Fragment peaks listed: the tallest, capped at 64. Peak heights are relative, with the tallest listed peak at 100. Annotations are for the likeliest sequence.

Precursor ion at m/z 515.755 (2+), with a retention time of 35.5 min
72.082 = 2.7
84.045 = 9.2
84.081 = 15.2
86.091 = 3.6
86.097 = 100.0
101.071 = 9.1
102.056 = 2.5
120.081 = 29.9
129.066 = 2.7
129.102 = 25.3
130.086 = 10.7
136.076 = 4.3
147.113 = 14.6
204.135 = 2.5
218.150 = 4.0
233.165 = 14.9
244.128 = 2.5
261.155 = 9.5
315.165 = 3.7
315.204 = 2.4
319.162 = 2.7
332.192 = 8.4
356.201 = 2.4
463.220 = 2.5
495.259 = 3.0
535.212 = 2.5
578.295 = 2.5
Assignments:
147.11,y(1) +K
332.19,y(3) +AN
495.26,y(4) +Y
261.16,b(2) +IF
129.10,y(1)-H2O
130.09,y(1)-NH3
244.13,y(2)-NH3
315.17,y(3)-NH3
578.30,y(5)-CH4SO
233.17,a(2)
84.05,Q-NH3 immonium
84.08,K-NH3 immonium
86.10,L/I immonium
101.07,Q immonium
120.08,F immonium
136.08,Y immonium
Call: IFQM(+15.99)YANK
Reliability: 99%
Modified residues: oxidation on M4
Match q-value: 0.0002
Residues the ladder does not order: I1-F2, Q3-M4, A6-N7

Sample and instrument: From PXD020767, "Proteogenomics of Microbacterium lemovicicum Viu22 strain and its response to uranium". The sample was obtained from Microbacterium sp. LEw-1055. Experimental condition: strain: Viu22. Proteins were cut into peptides with trypsin. Instrument: Q Exactive HF.